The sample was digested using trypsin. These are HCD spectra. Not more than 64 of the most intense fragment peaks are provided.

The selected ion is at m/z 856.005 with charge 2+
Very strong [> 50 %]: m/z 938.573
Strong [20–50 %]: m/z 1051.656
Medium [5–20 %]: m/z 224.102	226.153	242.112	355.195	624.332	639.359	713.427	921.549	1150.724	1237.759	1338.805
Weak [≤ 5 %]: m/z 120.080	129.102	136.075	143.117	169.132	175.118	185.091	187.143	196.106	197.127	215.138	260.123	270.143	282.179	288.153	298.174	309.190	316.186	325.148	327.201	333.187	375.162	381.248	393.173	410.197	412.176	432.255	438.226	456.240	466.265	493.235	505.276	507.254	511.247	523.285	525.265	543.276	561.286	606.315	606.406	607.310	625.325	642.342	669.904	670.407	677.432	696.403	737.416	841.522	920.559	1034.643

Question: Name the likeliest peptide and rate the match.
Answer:
#1 GTTITSVLPKPALVASR - probable, 90%

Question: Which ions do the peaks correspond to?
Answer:
ion	m/z
y9	938.573
y10	1051.656
y7	713.427
b3-H2O	242.112
y13	1338.805
y12	1237.759
y11	1150.724
internal PK	226.153
y9-NH3	921.549
b4-H2O	355.195
internal TI	215.138
b7-H2O	642.342
y1	175.118
internal TI-CO	187.143
internal PAL	282.179
internal TSV-H2O	270.143
internal TTI-H2O	298.174
y8	841.522
internal TTI	316.186
b6-H2O	543.276
internal PALV	381.248
y4	432.255
y9-H2O	920.559
y7-NH3	696.403
b3	260.123
y3	333.187
y13 2+ 13C	670.407
internal TSV	288.153
b5-H2O	456.240
y13 2+	669.904
internal TI-H2O	197.127
b6	561.286